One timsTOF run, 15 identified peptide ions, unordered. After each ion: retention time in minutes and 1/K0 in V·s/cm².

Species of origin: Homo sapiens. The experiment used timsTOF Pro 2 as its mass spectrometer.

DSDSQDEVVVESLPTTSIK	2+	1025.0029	73.8	1.193
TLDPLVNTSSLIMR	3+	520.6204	84.4	0.878
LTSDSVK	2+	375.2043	13.6	0.742
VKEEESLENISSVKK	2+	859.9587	38.6	1.132
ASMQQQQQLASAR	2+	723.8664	32.6	1.008
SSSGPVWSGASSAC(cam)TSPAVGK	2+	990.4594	54.2	1.157
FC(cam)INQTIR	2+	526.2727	53.0	0.913
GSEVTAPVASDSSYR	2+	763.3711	44.3	1.039
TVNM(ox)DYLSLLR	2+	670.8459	76.3	0.983
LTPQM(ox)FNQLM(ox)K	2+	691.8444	54.3	1.001
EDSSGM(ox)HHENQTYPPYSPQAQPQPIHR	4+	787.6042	41.5	1.027
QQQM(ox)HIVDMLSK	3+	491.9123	48.1	0.846
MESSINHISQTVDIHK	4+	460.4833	48.1	0.812
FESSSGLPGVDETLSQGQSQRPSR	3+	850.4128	59.3	0.999
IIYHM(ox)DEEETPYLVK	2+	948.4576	57.0	1.217